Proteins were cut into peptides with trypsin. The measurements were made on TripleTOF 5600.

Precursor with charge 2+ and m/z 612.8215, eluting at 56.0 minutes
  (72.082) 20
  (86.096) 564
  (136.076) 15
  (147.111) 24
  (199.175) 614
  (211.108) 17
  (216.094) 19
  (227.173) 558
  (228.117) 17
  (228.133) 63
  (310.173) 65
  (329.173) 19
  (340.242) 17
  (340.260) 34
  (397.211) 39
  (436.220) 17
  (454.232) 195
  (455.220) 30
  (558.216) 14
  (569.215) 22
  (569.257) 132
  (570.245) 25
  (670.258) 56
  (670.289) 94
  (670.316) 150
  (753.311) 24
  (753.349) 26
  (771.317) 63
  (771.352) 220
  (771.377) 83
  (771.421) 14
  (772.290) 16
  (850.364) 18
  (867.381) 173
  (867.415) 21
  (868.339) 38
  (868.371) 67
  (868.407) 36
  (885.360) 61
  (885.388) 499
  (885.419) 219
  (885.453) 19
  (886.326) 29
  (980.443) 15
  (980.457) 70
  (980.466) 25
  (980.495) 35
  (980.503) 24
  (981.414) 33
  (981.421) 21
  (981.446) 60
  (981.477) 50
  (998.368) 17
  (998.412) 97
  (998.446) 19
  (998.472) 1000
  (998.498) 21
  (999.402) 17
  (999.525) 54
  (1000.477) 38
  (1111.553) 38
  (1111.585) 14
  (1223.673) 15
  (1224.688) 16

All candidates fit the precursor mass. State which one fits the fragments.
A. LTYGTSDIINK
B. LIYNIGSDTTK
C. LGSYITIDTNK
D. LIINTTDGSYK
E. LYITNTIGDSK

It is D, LIINTTDGSYK. Matched b and y ions by option: 2 for A, 4 for B, 2 for C, 13 for D and 2 for E.

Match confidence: confident
Ions assigned: 86.096: immonium L/I, 136.076: immonium Y, 147.111: y1, 199.175: a2, 216.094: int. NT, 227.173: b2, 228.133: int. IN, 310.173: y2, 340.260: b3, 397.211: y3, 436.220: y4-H2O, 454.232: y4, 569.257: y5, 670.316: y6, 753.349: y7-H2O, 771.352: y7, 771.421: b7, 867.381: y8-H2O, 868.371: y8-NH3, 885.388: y8, 980.466: y9-H2O, 981.446: y9-NH3, 998.472: y9, 1111.553: y10